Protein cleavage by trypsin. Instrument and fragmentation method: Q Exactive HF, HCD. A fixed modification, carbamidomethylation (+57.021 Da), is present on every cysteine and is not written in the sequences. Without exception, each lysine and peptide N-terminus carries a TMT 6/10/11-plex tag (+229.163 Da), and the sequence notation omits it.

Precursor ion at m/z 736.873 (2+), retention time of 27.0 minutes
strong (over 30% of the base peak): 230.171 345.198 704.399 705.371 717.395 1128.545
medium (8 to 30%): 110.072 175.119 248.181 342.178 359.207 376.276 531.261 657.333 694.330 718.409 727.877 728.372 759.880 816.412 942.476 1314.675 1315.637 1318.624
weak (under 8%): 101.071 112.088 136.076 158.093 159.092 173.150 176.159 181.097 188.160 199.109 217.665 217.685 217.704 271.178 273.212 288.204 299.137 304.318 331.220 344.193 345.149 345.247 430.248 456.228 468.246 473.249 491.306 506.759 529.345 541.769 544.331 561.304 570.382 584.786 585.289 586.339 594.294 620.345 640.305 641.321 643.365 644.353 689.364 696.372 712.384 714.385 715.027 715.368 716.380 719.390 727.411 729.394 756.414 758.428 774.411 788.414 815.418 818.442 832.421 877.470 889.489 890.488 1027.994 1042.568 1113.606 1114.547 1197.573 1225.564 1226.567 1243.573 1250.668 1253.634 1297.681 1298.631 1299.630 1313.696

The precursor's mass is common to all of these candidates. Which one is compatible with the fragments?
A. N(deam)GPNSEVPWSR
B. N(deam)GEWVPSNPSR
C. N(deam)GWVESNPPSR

The answer is B.

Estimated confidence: 0.99
Fragment matches: immonium R-NH3 = 112.088, y1-NH3 = 158.093, immonium W = 159.092, y1 = 175.119, whole tag = 230.171, internal PSN = 299.137, y3-NH3 = 342.178, b1 = 345.198, y3 = 359.207, y4-NH3 = 456.228, y4 = 473.249, b3 = 531.261, y6-NH3 = 640.305, y6 = 657.333, p-H2O++ = 727.877, p-H2O++ isotope = 728.372, y7 = 756.414, a5 = 788.414, b5 = 816.412, y8 = 942.476, b8 = 1114.547, y10 = 1128.545, b10 = 1298.631, b10 isotope = 1299.630